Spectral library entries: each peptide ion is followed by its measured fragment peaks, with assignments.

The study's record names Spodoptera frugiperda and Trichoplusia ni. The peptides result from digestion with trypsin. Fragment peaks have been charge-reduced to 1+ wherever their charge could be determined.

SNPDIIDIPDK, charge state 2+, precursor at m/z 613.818
- 357.067 [100]
- 709.397 [64]
- 965.498 [39] = b9
- 356.073 [32]
- 359.193 [29] = y3
- 213.088 [27]
- 513.279 [22] = y9^2+
- 554.287 [19] = internal-PDIID
- 233.131 [13]
- 355.070 [13]
- 202.083 [12] = b2
- 389.215 [12]
- 472.278 [11] = y4
- 175.119 [10]
- 616.374 [10]
- 261.129 [9]
- 792.408 [9]
- 1025.554 [9] = y9
- 129.102 [9] = y1-H2O
- 595.351 [9]
- 1026.575 [8]
- 964.492 [8]
- 813.463 [8]
- 844.484 [8]
- 528.789 [8]
- 1125.551 [8]
- 147.386 [7]
- 700.393 [7] = y6
- 864.445 [7]
- 136.076 [7]
- 545.157 [7]
- 287.008 [7]
- 157.132 [7]
- 302.095 [6]
- 169.134 [6]
- 289.127 [6]
- 157.061 [5]
- 185.056 [5] = b2-NH3
- 230.128 [5]
- 122.593 [4]
- 129.204 [4]
- 135.081 [4]
- 120.081 [4]
Estimated confidence: high

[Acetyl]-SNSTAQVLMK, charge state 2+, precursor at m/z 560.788
- 689.401 [100] = y6
- 790.450 [82] = y7
- 827.437 [51]
- 859.463 [50] = y8-H2O
- 154.050 [47]
- 877.484 [45] = y8
- 147.113 [43] = y1
- 278.153 [42] = y2
- 226.082 [36] = b2-H2O
- 391.239 [33] = y3
- 313.115 [30] = b3-H2O
- 1445.734 [30]
- 265.119 [28]
- 1035.486 [27]
- 199.108 [26]
- 235.074 [24]
- 136.040 [22]
- 906.437 [21]
- 722.402 [20]
- 129.102 [19] = y1-H2O
- 618.367 [19] = y5
- 171.113 [18]
- 181.097 [18]
- 143.082 [17]
- 490.307 [17] = y4
- 759.373 [16]
- 184.072 [16] = internal-NS-H2O
- 247.109 [16]
- 294.182 [16]
- 299.173 [16] = internal-AQV
- 414.162 [15] = b4-H2O
- 485.200 [15] = b5-H2O
- 312.193 [15]
- 396.153 [15]
- 175.119 [14]
- 130.086 [13] = y1-NH3
- 136.076 [12]
- 515.330 [11]
- 258.109 [8]
- 594.346 [8]
- 200.037 [7]
- 178.238 [7]
- 887.467 [7]
- 174.087 [6] = internal-NS-CO
- 534.269 [6]
- 721.394 [6]
- 487.258 [6] = y9-H2O^2+
- 171.077 [6]
- 429.733 [6]
- 503.772 [6]
- 201.124 [6]
- 331.128 [6] = b3
- 730.339 [6] = b7
- 386.168 [6]
- 213.159 [6] = internal-VL
- 303.131 [6] = a3
- 285.121 [5]
- 244.093 [5] = b2
- 421.236 [5]
- 482.578 [5]
- 974.483 [5]
- 601.340 [5] = y5-NH3
- 533.265 [5]
- 369.146 [5]
- 672.325 [5]
- 120.081 [5]
- 600.346 [5]
- 641.377 [5]
- 228.136 [5] = internal-QV
- 400.224 [5]
- 412.715 [5]
- 202.082 [4] = internal-NS
- 528.295 [4]
- 379.126 [4]
- 712.316 [4]
- 130.050 [4] = b1
- 215.140 [4]
- 218.050 [4]
- 157.061 [4]
- 200.102 [3] = internal-AQ
- 169.134 [3]
- 188.925 [3]
- 155.455 [3]
- 120.432 [3]
Estimated confidence: high

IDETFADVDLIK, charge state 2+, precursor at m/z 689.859
- 773.442 [100] = y7
- 920.510 [91] = y8
- 304.162 [66]
- 229.118 [65] = b2
- 1021.557 [63] = y9
- 1150.603 [52] = y10
- 702.405 [42] = y6
- 1265.629 [39] = y11
- 201.124 [35] = a2
- 587.377 [25] = y5
- 488.309 [23] = y4
- 346.125 [23] = internal-DET
- 328.114 [21] = internal-DET-H2O
- 358.161 [20] = b3
- 245.076 [18] = internal-DE
- 147.113 [16] = y1
- 373.284 [14] = y3
- 183.113 [14]
- 514.248 [13]
- 661.321 [12]
- 401.170 [12] = internal-ADVD
- 459.206 [12] = b4
- 260.196 [11] = y2
- 120.081 [11] = immonium F
- 1132.587 [10] = y10-H2O
- 213.086 [9] = internal-ET-H2O
- 441.196 [9] = b4-H2O
- 178.211 [8]
- 443.214 [8] = internal-DVDL
- 334.142 [8] = internal-FAD
- 175.119 [7]
- 249.123 [7] = internal-TF
- 548.228 [6]
- 330.128 [5] = internal-DVD
- 185.091 [4]
- 419.190 [4]
- 130.086 [4] = y1-NH3
- 564.227 [4]
- 649.280 [4]
- 679.262 [4]
- 217.081 [4] = internal-DE-CO
- 342.142 [3]
- 229.094 [3]
- 157.133 [3]
- 129.102 [3] = y1-H2O
- 475.181 [3]
- 1101.514 [3] = b10-H2O
- 460.761 [3] = y8^2+
- 778.323 [3]
- 330.168 [3] = a3
- 199.181 [3] = internal-LI-CO
- 231.097 [3] = internal-ET
- 627.339 [3]
- 227.175 [3] = internal-LI
- 546.219 [3]
- 328.187 [2] = internal-VDL
- 376.186 [2]
- 435.190 [2] = internal-TFAD
- 441.269 [2] = internal-VDLI
- 221.127 [2] = internal-TF-CO
- 699.063 [2]
- 488.379 [2]
- 274.293 [2]
- 132.165 [2]
- 123.594 [2]
Estimated confidence: high